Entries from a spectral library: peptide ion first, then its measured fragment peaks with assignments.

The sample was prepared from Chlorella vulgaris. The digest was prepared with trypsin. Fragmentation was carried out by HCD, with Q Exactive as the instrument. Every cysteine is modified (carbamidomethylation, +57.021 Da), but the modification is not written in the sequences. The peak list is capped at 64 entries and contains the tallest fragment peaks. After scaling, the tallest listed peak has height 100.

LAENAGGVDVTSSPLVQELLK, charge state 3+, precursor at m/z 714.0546
101.071 : 17 (Imm-Q),
102.055 : 20 (Imm-E),
120.081 : 43,
129.102 : 36 (y1-H2O),
130.086 : 18 (y1-NH3),
136.076 : 59,
147.113 : 31 (y1),
155.082 : 14,
157.133 : 34 (a2),
159.092 : 52,
175.119 : 18,
183.149 : 44,
184.073 : 25,
185.129 : 40 (b2),
187.108 : 19,
211.144 : 33,
212.104 : 21,
215.103 : 17,
226.119 : 13,
228.134 : 13,
243.133 : 16,
244.092 : 13,
251.068 : 36,
258.108 : 17,
260.197 : 14 (y2),
315.133 : 13,
329.147 : 14 (int. GGVD),
366.141 : 13,
371.193 : 16 (int. QEL),
384.150 : 16,
470.303 : 43,
497.236 : 13,
499.249 : 20 (b5),
502.324 : 15 (y4),
553.246 : 16,
567.314 : 17 (int. PLVQE),
571.255 : 15,
586.368 : 18,
596.269 : 15 (b7-NH3),
609.814 : 25,
630.382 : 32 (y5),
631.272 : 13,
631.773 : 14,
633.256 : 14,
634.274 : 28,
648.372 : 40,
657.406 : 18,
680.405 : 18,
695.333 : 13 (b8-NH3),
703.798 : 30,
706.291 : 13,
729.451 : 44 (y6),
764.395 : 27,
786.450 : 22,
827.389 : 58 (b9),
842.539 : 21 (y7),
927.459 : 18,
939.587 : 100 (y8),
1026.615 : 25 (y9),
1027.639 : 15,
1113.653 : 36 (y10),
1121.561 : 16,
1214.694 : 14 (y11),
1215.704 : 14 (y11 13C)
Estimated confidence: 0.99

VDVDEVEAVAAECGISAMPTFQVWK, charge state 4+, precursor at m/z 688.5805
101.071 : 12 (Imm-Q),
102.055 : 22 (Imm-E),
104.053 : 36 (Imm-M),
112.051 : 6,
120.081 : 36 (Imm-F),
129.102 : 12 (y1-H2O),
130.065 : 7,
133.043 : 11 (Imm-C(cam)),
136.075 : 14,
143.118 : 13 (int. AV-CO),
147.113 : 19 (y1),
169.097 : 6,
171.113 : 23 (int. AV),
173.092 : 6 (int. EA-CO),
184.073 : 96,
187.107 : 12 (a2),
199.107 : 7 (int. PT),
201.086 : 12 (int. EA),
215.103 : 22 (b2),
218.059 : 14 (int. CG),
245.076 : 12 (int. DE),
251.068 : 28,
272.124 : 11 (int. AAE),
303.148 : 7,
318.147 : 6,
327.132 : 6,
329.090 : 6,
331.143 : 13 (int. CGI),
333.191 : 13 (y2),
344.144 : 17 (int. VDE),
400.162 : 6,
429.197 : 15 (b4),
443.212 : 6 (int. VDEV),
453.246 : 33 (y7++),
459.171 : 19 (int. DVDE),
474.233 : 24 (int. PTFQ),
514.250 : 13,
544.223 : 7,
558.241 : 20 (b5),
560.316 : 6 (y4),
562.788 : 14,
573.300 : 25 (int. PTFQV),
608.249 : 7,
643.286 : 14,
657.307 : 7 (b6),
658.285 : 6,
658.779 : 7,
659.286 : 15,
671.283 : 6,
707.387 : 6 (y5),
758.319 : 23,
759.342 : 13,
786.341 : 20 (b7),
808.427 : 18 (y6),
809.418 : 6,
857.389 : 33 (b8),
905.486 : 100 (y7),
941.493 : 18,
956.454 : 14 (b9),
1036.518 : 13 (y8),
1108.557 : 5,
1194.598 : 20 (y10),
1195.615 : 21,
1196.602 : 6
Estimated confidence: 0.99

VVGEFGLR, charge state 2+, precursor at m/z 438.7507
101.072 : 6,
102.055 : 8 (Imm-E),
104.053 : 15,
110.072 : 6,
112.051 : 6,
112.087 : 4 (Imm-R-NH3),
120.081 : 45 (Imm-F),
129.102 : 36 (int. VG-CO),
130.086 : 15,
136.076 : 20,
141.066 : 5,
141.103 : 6,
143.118 : 19 (int. GL-CO),
147.113 : 20,
157.097 : 4 (int. VG),
157.134 : 6,
158.092 : 9 (y1-NH3),
159.092 : 5,
170.060 : 6,
171.114 : 6 (int. GL),
171.149 : 100 (a2),
173.128 : 5,
174.058 : 5,
175.119 : 36 (y1),
183.113 : 5,
185.165 : 5,
186.124 : 12,
193.097 : 4,
197.129 : 5,
199.071 : 5,
199.144 : 31 (b2),
199.180 : 7,
201.070 : 7,
201.123 : 7,
204.134 : 20,
209.129 : 4,
215.139 : 6,
221.129 : 8,
228.134 : 7,
231.113 : 5,
247.075 : 14,
249.124 : 6,
251.068 : 6,
262.139 : 4,
290.146 : 24,
301.150 : 4,
319.161 : 24,
367.198 : 5 (b4-H2O),
405.171 : 8,
448.219 : 5,
460.249 : 5,
466.230 : 13,
492.294 : 18 (y4),
518.256 : 12,
567.279 : 14,
574.335 : 4,
580.308 : 4,
621.335 : 5 (y5),
628.383 : 6,
631.339 : 15,
662.351 : 5,
678.357 : 84 (y6),
746.367 : 13,
777.426 : 19 (y7)
Estimated confidence: 0.99